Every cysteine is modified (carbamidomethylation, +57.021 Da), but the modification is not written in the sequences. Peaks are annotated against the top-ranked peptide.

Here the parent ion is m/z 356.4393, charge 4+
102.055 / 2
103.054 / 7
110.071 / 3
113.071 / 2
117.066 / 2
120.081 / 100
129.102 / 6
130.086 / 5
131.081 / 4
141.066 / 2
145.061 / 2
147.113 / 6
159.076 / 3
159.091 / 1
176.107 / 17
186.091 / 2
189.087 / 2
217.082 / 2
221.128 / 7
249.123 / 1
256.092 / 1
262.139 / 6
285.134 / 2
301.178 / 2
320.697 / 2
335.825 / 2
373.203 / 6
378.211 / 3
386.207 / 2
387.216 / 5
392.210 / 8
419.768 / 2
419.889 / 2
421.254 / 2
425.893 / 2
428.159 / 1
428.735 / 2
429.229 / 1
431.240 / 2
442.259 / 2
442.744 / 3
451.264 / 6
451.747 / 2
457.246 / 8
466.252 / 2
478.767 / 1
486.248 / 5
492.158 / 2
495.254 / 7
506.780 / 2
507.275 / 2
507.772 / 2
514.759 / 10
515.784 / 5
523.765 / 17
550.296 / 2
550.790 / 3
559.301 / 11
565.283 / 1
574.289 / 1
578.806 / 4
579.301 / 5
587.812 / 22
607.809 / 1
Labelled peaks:
- 147.113: y1 +K
- 262.139: y2 +D
- 189.087: y3^2 +D
- 451.264: y7^2
- 301.178: y7^3
- 515.784: y8^2 +E
- 559.301: y9^2 +S
- 373.203: y9^3
- 587.812: y10^2 +G
- 392.210: y10^3
- 425.893: y11^3 +T
- 249.123: b2 +FT
- 129.102: y1-18
- 130.086: y1-17
- 386.207: y6-17^2
- 442.259: y7-18^2
- 506.780: y8-18^2
- 507.275: y8-17^2
- 550.296: y9-18^2
- 550.790: y9-17^2
- 578.806: y10-18^2
- 579.301: y10-17^2
- 221.128: a2
- 117.066: int. GS-28
- 131.081: int. TG-28
- 141.066: int. TG-18
- 145.061: int. GS
- 159.076: int. TG
- 217.082: int. SE
- 102.055: E immonium
- 120.081: F immonium
ID: FTGSEIRVRDDK
ID confidence: very high
Lower-ranked matches: n/a
Elemental formula: C60H99N19O21
Precursor error: +1.3 ppm
Share of listed intensity explained: 65%
Observed mass: 1421.728 Da
Residues the ladder does not order: I6-R9

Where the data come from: The sample is from Homo sapiens. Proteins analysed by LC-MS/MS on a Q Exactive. The sample: method: Q Exactive, LC-MS/MS. Digestion was done with trypsin. Peptide fragmentation: HCD.